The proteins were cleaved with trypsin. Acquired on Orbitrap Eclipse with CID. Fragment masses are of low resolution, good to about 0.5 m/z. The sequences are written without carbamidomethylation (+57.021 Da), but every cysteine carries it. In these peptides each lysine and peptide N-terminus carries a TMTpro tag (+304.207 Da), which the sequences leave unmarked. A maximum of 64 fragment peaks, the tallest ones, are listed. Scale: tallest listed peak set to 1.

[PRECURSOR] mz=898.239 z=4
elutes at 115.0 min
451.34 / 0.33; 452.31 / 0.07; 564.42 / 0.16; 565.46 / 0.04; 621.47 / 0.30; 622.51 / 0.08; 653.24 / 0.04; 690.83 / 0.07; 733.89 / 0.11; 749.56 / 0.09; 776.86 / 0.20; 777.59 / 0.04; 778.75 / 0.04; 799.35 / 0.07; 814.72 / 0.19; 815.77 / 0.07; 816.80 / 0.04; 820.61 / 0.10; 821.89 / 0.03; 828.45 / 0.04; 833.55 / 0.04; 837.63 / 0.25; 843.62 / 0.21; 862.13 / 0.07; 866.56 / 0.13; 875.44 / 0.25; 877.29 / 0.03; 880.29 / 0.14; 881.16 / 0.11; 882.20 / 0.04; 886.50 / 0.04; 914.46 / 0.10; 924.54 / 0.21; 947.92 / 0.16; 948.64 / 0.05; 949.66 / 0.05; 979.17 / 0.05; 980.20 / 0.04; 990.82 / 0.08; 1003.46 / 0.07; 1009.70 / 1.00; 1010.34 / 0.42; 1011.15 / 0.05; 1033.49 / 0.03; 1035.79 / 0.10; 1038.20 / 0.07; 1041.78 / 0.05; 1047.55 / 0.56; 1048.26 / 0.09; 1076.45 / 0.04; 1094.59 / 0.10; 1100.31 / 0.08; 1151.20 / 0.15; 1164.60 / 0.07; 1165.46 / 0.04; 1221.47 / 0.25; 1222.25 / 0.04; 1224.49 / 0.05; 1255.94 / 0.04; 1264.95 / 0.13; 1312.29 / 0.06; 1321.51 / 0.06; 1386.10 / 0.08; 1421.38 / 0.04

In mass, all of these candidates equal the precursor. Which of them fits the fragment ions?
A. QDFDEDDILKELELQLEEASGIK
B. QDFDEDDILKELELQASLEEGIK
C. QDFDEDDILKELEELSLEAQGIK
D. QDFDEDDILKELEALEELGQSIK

C, i.e. QDFDEDDILKELEELSLEAQGIK.

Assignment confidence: very high
Interpreted peaks:
451.34: y1
564.42: y2
621.47: y3
749.56: y4
820.61: y5
914.46: b10²⁺
979.17: b11²⁺
1035.79: b12²⁺
1100.31: b13²⁺
1164.60: b14²⁺
1221.47: b15²⁺
1264.95: b16²⁺
1321.51: b17²⁺
1421.38: b19²⁺
452.31: y1 iso1
565.46: y2 iso1
622.51: y3 iso1